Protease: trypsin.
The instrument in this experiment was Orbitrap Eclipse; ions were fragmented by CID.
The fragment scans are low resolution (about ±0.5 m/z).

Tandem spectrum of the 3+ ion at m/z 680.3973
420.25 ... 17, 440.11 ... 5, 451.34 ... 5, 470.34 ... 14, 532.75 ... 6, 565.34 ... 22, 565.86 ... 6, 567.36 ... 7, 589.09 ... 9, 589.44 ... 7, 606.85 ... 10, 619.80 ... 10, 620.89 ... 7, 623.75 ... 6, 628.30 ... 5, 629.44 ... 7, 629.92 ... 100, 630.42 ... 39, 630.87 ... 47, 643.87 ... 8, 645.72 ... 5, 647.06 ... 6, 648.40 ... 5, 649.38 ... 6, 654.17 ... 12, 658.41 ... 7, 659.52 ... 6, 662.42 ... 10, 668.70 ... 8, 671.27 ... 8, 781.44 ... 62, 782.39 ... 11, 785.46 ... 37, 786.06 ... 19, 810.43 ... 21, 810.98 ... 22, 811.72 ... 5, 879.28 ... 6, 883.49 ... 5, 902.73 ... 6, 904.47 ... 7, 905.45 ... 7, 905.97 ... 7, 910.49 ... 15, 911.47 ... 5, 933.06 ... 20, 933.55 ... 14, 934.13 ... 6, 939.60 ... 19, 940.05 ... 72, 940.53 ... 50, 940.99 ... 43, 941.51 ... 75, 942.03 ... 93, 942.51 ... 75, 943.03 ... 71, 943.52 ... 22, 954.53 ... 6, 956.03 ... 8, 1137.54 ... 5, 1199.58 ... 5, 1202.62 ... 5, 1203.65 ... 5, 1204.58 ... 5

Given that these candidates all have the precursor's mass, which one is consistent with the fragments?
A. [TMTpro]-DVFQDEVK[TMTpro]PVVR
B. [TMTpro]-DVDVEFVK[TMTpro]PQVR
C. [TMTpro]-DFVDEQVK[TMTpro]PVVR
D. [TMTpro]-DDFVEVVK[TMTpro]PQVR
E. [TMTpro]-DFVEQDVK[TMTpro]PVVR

Candidate C, [TMTpro]-DFVDEQVK[TMTpro]PVVR. b and y ions with a match: 11 for A, 6 for B, 14 for C, 8 for D and 10 for E.

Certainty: 0.99
Peak annotations: y8^2 = 629.92; b4 = 781.44; b8^2 = 785.46; y7^2 = 565.34; y11^2 = 810.98; b11^2 = 933.06; b1 = 420.25; b5 = 910.49; y4 = 470.34; b4 M+1 = 782.39; b2 = 567.36; y5 = 902.73; b5 M+1 = 911.47; b3-H2O = 648.40; b7 = 1137.54; b10^2 = 883.49